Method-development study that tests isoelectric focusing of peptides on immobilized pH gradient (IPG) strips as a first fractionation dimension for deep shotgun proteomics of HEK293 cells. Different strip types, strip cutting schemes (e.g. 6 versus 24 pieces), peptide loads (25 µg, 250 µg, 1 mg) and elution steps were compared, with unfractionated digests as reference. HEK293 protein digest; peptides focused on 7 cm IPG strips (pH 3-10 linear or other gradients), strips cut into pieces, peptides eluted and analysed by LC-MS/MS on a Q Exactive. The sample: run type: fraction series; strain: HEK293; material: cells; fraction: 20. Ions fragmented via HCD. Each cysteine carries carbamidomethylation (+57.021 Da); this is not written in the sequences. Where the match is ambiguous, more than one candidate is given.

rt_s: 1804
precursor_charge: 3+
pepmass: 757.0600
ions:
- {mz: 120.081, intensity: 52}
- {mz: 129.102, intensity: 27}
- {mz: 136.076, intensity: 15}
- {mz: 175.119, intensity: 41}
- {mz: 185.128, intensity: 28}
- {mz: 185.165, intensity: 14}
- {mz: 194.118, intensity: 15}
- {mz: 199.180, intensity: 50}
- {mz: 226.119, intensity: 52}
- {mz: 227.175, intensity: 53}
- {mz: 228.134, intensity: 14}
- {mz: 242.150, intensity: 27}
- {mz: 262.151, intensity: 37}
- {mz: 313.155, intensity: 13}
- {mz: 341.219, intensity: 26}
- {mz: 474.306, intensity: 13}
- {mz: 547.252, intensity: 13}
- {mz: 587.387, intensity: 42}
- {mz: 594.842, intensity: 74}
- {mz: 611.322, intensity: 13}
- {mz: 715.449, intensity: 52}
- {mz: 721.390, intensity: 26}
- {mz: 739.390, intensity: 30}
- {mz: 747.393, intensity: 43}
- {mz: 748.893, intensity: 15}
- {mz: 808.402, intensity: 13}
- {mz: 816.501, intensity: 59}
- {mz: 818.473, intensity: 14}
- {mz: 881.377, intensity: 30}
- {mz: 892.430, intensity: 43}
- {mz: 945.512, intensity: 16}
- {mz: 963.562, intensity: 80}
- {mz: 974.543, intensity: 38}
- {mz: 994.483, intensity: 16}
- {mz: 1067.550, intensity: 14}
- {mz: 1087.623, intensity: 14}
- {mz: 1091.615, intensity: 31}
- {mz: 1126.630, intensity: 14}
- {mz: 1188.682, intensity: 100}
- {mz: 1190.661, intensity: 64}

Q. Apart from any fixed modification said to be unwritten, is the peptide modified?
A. Yes, report oxidation on M5.

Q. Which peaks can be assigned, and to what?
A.
175.119  y1+
262.151  y2+
474.306  y4+
587.387  y5+
715.449  y6+
816.501  y7+
963.562  y8+
1091.615  y9+
1188.682  y10+
594.842  y10++
185.128  b2+
547.252  b5+
881.377  b8+
994.483  b9+
199.180  int(LL-CO)
226.119  int(PQ)
227.175  int(LL)
228.134  int(NL)
242.150  int(QL)
120.081  Imm-F
136.076  Imm-Y

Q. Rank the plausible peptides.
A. ALSQM[+15.9949]GYNLSPQFTQLLVSR - 0.99

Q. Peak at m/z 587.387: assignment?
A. Assignment for m/z 587.387: y5+, i.e. the last 5 residues (LLVSR), charge 1+.